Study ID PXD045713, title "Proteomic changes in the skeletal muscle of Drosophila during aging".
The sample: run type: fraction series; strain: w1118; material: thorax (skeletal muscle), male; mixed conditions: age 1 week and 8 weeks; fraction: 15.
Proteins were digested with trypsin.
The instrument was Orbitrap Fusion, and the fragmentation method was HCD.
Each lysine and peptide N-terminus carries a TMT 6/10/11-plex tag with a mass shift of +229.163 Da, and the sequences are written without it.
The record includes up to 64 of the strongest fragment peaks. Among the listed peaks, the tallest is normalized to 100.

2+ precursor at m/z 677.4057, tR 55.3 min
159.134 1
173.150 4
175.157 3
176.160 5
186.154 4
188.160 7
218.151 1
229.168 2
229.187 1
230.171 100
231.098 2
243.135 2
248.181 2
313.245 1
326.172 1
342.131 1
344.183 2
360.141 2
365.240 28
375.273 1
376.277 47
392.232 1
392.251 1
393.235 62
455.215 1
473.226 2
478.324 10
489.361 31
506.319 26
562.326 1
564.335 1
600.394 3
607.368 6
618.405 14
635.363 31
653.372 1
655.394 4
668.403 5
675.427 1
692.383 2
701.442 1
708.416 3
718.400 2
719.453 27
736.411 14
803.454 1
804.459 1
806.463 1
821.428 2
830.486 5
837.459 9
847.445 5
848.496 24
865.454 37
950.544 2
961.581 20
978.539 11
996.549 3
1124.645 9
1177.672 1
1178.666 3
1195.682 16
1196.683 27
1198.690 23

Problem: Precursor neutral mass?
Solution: Using (m/z − 1.00728) × 2, the mass is 1352.797 Da.

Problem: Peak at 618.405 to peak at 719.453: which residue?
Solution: Difference 101.048, in line with threonine (T) (residue mass 101.048).

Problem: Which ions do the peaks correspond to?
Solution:
- 376.277: y1 +K
- 489.361: y2 +I
- 618.405: y3 +E
- 719.453: y4 +T
- 848.496: y5 +E
- 961.581: y6 +I
- 393.235: b1 +Y
- 506.319: b2 +I
- 635.363: b3 +E
- 736.411: b4 +T
- 865.454: b5 +E
- 978.539: b6 +I
- 600.394: y3-H2O
- 701.442: y4-H2O
- 830.486: y5-H2O
- 718.400: b4-H2O
- 847.445: b5-H2O
- 365.240: a1
- 478.324: a2
- 607.368: a3
- 708.416: a4
- 837.459: a5
- 950.544: a6
- 668.403: precursor-H2O^2
- 231.098: internal-ET
- 243.135: internal-IE
- 326.172: internal-IET-H2O
- 342.131: internal-ETE-H2O
- 344.183: internal-IET
- 360.141: internal-ETE
- 473.226: internal-IETE
- 230.171: tag ion

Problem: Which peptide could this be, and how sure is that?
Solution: YIETEIK (confident, 99%)

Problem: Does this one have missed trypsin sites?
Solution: No missed sites.

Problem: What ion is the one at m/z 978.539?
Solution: m/z 978.539: b6, the first 6 residues (YIETEI), charge 1+.

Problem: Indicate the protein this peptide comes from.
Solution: V-type proton ATPase subunit a (Vha100-2, Q9VE75), residues 67 to 73.

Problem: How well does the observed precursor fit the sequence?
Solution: The error is +0.8 ppm relative to the theoretical m/z of 677.4051.